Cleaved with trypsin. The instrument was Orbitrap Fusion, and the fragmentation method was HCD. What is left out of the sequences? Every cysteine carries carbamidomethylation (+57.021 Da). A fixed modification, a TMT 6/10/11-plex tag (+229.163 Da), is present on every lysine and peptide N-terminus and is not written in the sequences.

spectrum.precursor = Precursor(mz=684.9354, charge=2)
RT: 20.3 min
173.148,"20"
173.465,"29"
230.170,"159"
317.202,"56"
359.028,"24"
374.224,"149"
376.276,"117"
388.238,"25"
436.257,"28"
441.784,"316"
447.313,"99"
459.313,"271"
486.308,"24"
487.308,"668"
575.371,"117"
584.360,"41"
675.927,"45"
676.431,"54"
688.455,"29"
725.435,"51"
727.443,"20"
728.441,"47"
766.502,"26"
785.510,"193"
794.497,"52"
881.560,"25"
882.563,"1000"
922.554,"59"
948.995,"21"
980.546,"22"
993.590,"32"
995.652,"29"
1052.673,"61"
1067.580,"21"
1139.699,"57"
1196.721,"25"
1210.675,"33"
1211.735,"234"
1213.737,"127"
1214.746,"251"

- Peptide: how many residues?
  Number of residues: 9.

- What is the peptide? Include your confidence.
  SGLPPIQAK (prob. 0.99)

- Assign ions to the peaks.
  - 376.28: y1
- 447.31: y2
- 575.37: y3
- 688.46: y4
- 785.51: y5
- 882.56: y6
- 441.78: y6++
- 995.65: y7
- 1052.67: y8
- 317.20: b1
- 374.22: b2
- 487.31: b3
- 584.36: b4
- 794.50: b6
- 922.55: b7
- 993.59: b8
- 459.31: a3
- 766.50: a6
- 675.93: prec-H2O++
- 436.26: internal-PPIQ
- 230.17: cleaved tag
- 676.43: prec-H2O++ 13C